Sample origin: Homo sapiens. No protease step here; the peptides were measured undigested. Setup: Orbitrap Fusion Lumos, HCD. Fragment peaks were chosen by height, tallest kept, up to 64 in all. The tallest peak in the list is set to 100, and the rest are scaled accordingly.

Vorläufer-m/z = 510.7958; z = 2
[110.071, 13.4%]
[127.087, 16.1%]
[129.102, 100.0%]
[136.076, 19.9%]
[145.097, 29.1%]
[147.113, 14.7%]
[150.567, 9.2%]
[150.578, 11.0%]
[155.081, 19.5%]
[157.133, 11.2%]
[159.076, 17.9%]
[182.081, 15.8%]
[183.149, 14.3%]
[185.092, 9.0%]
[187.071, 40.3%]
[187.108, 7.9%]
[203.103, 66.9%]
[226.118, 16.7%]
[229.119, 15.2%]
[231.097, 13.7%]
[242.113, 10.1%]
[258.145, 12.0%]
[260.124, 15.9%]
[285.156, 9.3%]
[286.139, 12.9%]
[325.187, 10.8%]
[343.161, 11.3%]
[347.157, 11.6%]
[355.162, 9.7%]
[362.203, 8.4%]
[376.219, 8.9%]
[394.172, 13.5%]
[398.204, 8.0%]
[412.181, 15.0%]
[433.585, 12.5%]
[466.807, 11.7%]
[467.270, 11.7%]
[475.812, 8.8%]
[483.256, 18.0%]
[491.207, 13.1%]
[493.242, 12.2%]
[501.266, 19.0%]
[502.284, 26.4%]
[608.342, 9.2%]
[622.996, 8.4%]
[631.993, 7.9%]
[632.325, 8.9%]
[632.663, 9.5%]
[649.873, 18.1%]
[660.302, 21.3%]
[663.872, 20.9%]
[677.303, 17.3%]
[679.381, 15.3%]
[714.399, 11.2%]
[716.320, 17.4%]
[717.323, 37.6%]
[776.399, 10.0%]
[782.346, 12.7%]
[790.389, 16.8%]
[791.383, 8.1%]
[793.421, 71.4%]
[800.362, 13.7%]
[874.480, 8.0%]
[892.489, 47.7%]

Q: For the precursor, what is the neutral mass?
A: That works out to 1019.577 Da: (m/z − 1.00728) × 2.

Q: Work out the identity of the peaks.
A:
147.113 → y1 +K
362.203 → y3 +SQ
608.342 → y5 +VF
679.381 → y6 +A
793.421 → y7 +N
892.489 → y8 +V
874.480 → b8
129.102 → y1-H2O
258.145 → y2-NH3
776.399 → y7-NH3
325.187 → b3-NH3
502.284 → parent-NH3++
285.156 → VNA internal

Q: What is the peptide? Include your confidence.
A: KVNAVFSQK
Posterior probability: 99%
Alternatives: n/a